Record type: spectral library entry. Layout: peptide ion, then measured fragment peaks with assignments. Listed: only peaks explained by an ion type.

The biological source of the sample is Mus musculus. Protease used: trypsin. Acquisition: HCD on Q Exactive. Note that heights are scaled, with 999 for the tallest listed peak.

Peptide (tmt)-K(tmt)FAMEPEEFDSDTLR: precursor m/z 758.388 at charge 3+
  picco 120.081: 487 <F immonium>
  picco 175.119: 728 <y1>
  picco 230.170: 999 <whole tag>
  picco 367.751: 188 <b2++>
  picco 389.249: 371 <y3>
  picco 403.270: 473 <b3++>
  picco 468.790: 318 <b4++>
  picco 533.311: 464 <b5++>
  picco 591.308: 355 <y5>
  picco 710.880: 159 <b8++>
  picco 1208.540: 335 <y10>
Assignment confidence: confident, 99%

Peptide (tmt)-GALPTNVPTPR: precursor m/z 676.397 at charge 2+
  picco 112.087: 91 <R-NH3 immonium>
  picco 158.092: 89 <y1-NH3>
  picco 175.118: 205 <y1>
  picco 230.170: 548 <whole tag>
  picco 255.144: 928 <y2-NH3>
  picco 272.171: 250 <y2>
  picco 287.191: 247 <b1>
  picco 313.150: 150 <internal-PTN>
  picco 330.233: 383 <a2>
  picco 358.228: 911 <b2>
  picco 412.218: 144 <internal-PTNV>
  picco 443.317: 299 <a3>
  picco 453.245: 175 <y4-NH3>
  picco 470.271: 263 <y4>
  picco 471.312: 999 <b3>
  picco 669.412: 140 <b5>
  picco 755.459: 100 <a6>
  picco 783.454: 776 <b6>
  picco 854.527: 177 <a7>
  picco 881.481: 648 <y8>
  picco 882.523: 372 <b7>
  picco 994.565: 142 <y9>
  picco 1065.602: 109 <y10>
Assignment confidence: confident, 99%

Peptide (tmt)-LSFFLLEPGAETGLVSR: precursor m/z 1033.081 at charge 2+
  picco 120.081: 149 <F immonium>
  picco 175.119: 253 <y1>
  picco 226.118: 67 <internal-PGA>
  picco 230.170: 999 <whole tag>
  picco 315.259: 260 <a1>
  picco 343.253: 338 <b1>
  picco 355.160: 109 <internal-EPGA>
  picco 402.291: 66 <a2>
  picco 430.285: 333 <b2>
  picco 549.359: 139 <a3>
  picco 577.353: 243 <b3>
  picco 632.371: 152 <y6>
  picco 696.427: 125 <a4>
  picco 724.421: 332 <b4>
  picco 837.505: 289 <b5>
  picco 950.589: 140 <b6>
  picco 951.592: 140 <b6 isotope>
  picco 986.524: 517 <y10>
  picco 1079.632: 204 <b7>
  picco 1080.635: 210 <b7 isotope>
  picco 1115.569: 73 <y11>
  picco 1116.569: 88 <y11 isotope>
  picco 1228.653: 101 <y12>
  picco 1229.653: 117 <y12 isotope>
  picco 1341.733: 79 <y13>
  picco 1342.740: 112 <y13 isotope>
Assignment confidence: confident, 99%